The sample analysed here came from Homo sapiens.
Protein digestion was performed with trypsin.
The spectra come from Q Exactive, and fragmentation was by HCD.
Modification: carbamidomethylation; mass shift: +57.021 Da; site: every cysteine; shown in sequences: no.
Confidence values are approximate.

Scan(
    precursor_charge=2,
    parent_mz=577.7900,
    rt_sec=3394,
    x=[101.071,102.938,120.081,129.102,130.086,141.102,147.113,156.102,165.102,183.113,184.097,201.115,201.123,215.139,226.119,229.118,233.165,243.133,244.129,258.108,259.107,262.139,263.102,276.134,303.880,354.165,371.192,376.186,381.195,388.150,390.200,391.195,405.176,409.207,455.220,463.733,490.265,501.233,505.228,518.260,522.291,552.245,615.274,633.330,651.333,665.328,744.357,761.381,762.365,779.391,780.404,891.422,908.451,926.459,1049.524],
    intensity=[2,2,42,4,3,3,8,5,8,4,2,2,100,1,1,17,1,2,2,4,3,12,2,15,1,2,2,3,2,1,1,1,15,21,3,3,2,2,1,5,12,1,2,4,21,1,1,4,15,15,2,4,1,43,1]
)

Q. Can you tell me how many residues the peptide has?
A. 9 amino acid residues.

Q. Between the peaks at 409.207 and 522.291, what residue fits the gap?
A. The match is leucine or isoleucine (L/I): gap 113.084, residue mass 113.084.

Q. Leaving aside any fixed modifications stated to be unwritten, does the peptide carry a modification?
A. Modifications to report: none.

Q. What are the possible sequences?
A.
1. DIFQEIFDK, 99%

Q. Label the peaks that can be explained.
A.
101.071 Imm-Q
120.081 Imm-F
129.102 y1-H2O
130.086 y1-NH3
147.113 y1
201.123 a2
215.139 int(EI-CO)
229.118 b2
243.133 int(EI)
244.129 y2-H2O
258.108 int(QE)
262.139 y2
263.102 int(FD)
276.134 int(FQ)
371.192 int(QEI)
376.186 b3
381.195 y6-H2O++
390.200 y6++
391.195 y3-H2O
405.176 int(FQE)
409.207 y3
455.220 y7-NH3++
463.733 y7++
505.228 int(EIFD)
518.260 int(IFQE)
522.291 y4
615.274 b5-H2O
651.333 y5
761.381 y6-H2O
762.365 y6-NH3
779.391 y6
908.451 y7-H2O
926.459 y7

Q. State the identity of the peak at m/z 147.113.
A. m/z 147.113 is labelled y1, which refers to the last residue (K), charge 1+.